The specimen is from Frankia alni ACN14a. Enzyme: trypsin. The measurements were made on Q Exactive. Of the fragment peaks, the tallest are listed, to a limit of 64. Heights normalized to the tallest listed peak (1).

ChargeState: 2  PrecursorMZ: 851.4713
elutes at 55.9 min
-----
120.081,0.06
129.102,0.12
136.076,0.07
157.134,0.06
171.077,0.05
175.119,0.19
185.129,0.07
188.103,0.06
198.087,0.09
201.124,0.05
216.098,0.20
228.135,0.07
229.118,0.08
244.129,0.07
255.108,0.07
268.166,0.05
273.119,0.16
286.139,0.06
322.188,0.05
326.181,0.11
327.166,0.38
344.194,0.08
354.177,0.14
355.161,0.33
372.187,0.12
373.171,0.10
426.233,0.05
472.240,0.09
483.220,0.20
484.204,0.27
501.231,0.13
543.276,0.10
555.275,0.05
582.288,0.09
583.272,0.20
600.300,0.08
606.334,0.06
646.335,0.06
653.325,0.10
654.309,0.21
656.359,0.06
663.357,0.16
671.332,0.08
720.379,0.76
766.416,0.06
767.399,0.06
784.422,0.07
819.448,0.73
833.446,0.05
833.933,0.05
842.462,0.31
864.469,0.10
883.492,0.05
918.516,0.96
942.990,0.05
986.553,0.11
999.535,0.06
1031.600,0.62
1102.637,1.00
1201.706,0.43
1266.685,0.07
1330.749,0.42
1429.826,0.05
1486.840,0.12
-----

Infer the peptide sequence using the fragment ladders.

The precursor m/z of 851.4713 at charge 2+ translates to a neutral mass of 1700.928 Da.

From the C-terminus, the y series, with water plus one proton (19.018) as its origin:
y1 175.119: +156.101 = R
y2 322.188: +147.069 = F
y? 606.334: +284.146 = a gap, perhaps F + H, or Q + R
y? 663.357: +57.023 = G
y? 720.379: +57.022 = G
y? 819.448: +99.069 = V
y? 918.516: +99.068 = V
y? 1031.600: +113.084 = L/I
y? 1102.637: +71.037 = A
y? 1201.706: +99.069 = V
y? 1330.749: +129.043 = E
y? 1429.826: +99.077 = V
y? 1486.840: +57.014 = G
Delta mass, final y ion to intact peptide (MH+): 215.10 = a gap, perhaps N + T, or Q + S

Start at 1.007 (a proton) and follow the b series from the N-terminus:
b2 216.098: +215.091 = a gap, perhaps N + T, or Q + S
b3 273.119: +57.021 = G
b4 372.187: +99.068 = V
b5 501.231: +129.044 = E
b6 600.300: +99.069 = V
b7 671.332: +71.032 = A
b8 784.422: +113.090 = L/I
b9 883.492: +99.070 = V

From these steps alone: [gap 215.091]GVEVALVVGG[gap 284.146]FR. Read L as L or I.

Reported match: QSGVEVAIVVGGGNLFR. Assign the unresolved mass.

QS accounts for the 215.091 gap (calc. 215.091).
GNL accounts for the 284.146 gap (calc. 284.148).
Whole peptide: calculated 1700.921 Da, measured 1700.928.

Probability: 99%
Matched peaks:
Imm-F: 120.081
AI-CO internal: 157.134
y1: 175.119
AI internal: 185.129
a2: 188.103
b2-H2O: 198.087
VE-CO internal: 201.124
b2: 216.098
NL internal: 228.135
VE internal: 229.118
SGV internal: 244.129
b3-H2O: 255.108
b3: 273.119
GVE internal: 286.139
y2: 322.188
a4: 344.194
b4-H2O: 354.177
b4-NH3: 355.161
b4: 372.187
SGVE internal: 373.171
b5-H2O: 483.220
b5-NH3: 484.204
b5: 501.231
b6-H2O: 582.288
b6-NH3: 583.272
b6: 600.300
y5: 606.334
y6-NH3: 646.335
b7-H2O: 653.325
b7-NH3: 654.309
y6: 663.357
b7: 671.332
y7: 720.379
b8-H2O: 766.416
b8-NH3: 767.399
b8: 784.422
y8: 819.448
precursor-H2O++: 842.462
b9: 883.492
y9: 918.516
y10: 1031.600
y11: 1102.637
y12: 1201.706
y13: 1330.749
y14: 1429.826
y15: 1486.840